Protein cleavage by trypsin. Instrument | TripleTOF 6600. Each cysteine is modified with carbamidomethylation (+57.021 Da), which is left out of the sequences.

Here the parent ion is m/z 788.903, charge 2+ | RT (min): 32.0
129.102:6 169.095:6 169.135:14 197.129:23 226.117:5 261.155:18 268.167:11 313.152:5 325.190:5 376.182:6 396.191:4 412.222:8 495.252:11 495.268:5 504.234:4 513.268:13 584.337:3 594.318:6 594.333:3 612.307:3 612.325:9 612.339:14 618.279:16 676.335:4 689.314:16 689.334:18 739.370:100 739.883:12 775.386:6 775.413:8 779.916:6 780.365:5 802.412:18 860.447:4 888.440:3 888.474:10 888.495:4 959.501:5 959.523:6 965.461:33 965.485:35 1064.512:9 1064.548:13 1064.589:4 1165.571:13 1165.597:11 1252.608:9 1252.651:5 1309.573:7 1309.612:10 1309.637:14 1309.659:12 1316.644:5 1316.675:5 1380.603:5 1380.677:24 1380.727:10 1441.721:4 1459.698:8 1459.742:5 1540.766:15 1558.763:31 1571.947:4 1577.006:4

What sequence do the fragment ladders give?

Precursor m/z 788.903, charge 2+, neutral mass 1575.791 Da.

y ladder as read from the C-terminus, with water plus a proton (19.018) as the base:
y2 261.155: +242.137 = possibly E + L/I, or K + N
y3 376.182: +115.027 = D
y4 504.234: +128.052 = Q
y5 618.279: +114.045 = N
y6 689.314: +71.035 = A
y7 802.412: +113.098 = L/I
y8 965.461: +163.049 = Y
y9 1064.548: +99.087 = V
y10 1165.597: +101.049 = T
y12 1309.637: +144.040 = possibly G + S
y13 1380.677: +71.040 = A
From the last y ion to the whole peptide (MH+): 196.12 = possibly P + V

b series read N-terminus first; origin at a proton (1.007):
b2 197.129: +196.122 = possibly P + V
b3 268.167: +71.038 = A
b4 325.190: +57.023 = G
b5 412.222: +87.032 = S
b6 513.268: +101.046 = T
b7 612.339: +99.071 = V
b8 775.386: +163.047 = Y
b9 888.474: +113.088 = L/I
b10 959.523: +71.049 = A
b? 1316.644: +357.121 = an unresolved gap
(MH+ - H2O) less the final b ion: 242.14 = possibly E + L/I, or K + N

Putting the steps together: <196.122>AGSTVYLANQD<242.137>. This is not a full sequence. Each L may be isoleucine.

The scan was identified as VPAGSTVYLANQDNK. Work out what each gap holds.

- VP: calculated 196.121, observed 196.122
- NK: calculated 242.138, observed 242.137
Total: 1575.789 Da calculated, 1575.791 Da from the precursor.

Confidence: firm, 99%
Fragment ions: 261.155 y2+ +NK | 376.182 y3+ +D | 504.234 y4+ +Q | 618.279 y5+ +N | 689.314 y6+ +A | 802.412 y7+ +L | 965.461 y8+ +Y | 1064.548 y9+ +V | 1165.597 y10+ +T | 1252.608 y11+ +S | 1309.637 y12+ +G | 1380.677 y13+ +A | 739.370 y14++ +P | 197.129 b2+ +VP | 268.167 b3+ +A | 325.190 b4+ +G | 412.222 b5+ +S | 513.268 b6+ +T | 612.339 b7+ +V | 775.386 b8+ +Y | 888.474 b9+ +L | 959.523 b10+ +A | 1316.644 b13+ +NQD | 129.102 y1-H2O+ | 1459.698 y14-H2O+ | 495.252 b6-H2O+ | 594.318 b7-H2O+ | 169.135 a2+ | 584.337 a7+ | 226.117 internal PAG | 313.152 internal PAGS